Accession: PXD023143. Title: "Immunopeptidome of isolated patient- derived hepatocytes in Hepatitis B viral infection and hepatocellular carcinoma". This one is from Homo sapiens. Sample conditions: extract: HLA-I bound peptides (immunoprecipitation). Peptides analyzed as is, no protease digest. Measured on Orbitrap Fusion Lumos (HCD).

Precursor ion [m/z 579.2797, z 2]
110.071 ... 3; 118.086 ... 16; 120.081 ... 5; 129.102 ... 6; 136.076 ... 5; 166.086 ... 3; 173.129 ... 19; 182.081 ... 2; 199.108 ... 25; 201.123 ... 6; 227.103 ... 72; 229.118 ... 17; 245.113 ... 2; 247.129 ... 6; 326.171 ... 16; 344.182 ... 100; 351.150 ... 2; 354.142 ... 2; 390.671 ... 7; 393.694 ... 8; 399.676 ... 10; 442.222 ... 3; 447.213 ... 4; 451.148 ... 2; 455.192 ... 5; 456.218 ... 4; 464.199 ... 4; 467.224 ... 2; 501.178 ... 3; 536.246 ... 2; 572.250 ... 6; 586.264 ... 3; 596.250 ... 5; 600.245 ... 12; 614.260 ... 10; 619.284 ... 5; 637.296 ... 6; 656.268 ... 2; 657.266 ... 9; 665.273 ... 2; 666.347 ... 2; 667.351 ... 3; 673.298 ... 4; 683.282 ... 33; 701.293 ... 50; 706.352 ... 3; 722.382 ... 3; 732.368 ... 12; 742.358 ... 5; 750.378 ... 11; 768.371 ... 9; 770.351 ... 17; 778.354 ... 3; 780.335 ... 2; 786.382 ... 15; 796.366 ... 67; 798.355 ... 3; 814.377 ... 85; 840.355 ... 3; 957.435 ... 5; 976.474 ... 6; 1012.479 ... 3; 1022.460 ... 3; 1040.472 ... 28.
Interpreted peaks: 118.086 = y1 | 247.129 = y2 | 344.182 = y3 | 957.435 = y8 | 201.123 = b2 | 600.245 = b5 | 701.293 = b6 | 351.150 = b6++ | 814.377 = b7 | 456.218 = b8++ | 1040.472 = b9 | 229.118 = y2-H2O | 326.171 = y3-H2O | 536.246 = b5-CH4SO | 637.296 = b6-CH4SO | 683.282 = b6-H2O | 750.378 = b7-CH4SO | 796.366 = b7-H2O | 447.213 = b8-H2O++ | 976.474 = b9-CH4SO | 1022.460 = b9-H2O | 173.129 = a2 | 572.250 = a5 | 673.298 = a6 | 786.382 = a7 | 1012.479 = a9 | 199.108 = int(PE-CO) | 227.103 = int(PE) | 354.142 = int(DHT) | 467.224 = int(DHTI) | 501.178 = int(M(ox)DHT) | 110.071 = Imm-H
Likeliest peptide: SLM(ox)DHTIPEV (confident, 99%)
Modified residues: oxidation on M3
Chemical formula: C49H80N12O18S
Monoisotopic mass: 1156.5434 Da
Precursor mass error: +1.2 ppm
Share of listed intensity explained: 79%
Bond coverage: 6 of 9
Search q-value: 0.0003
Residues whose order the peaks leave open: S1-L2, M3-H5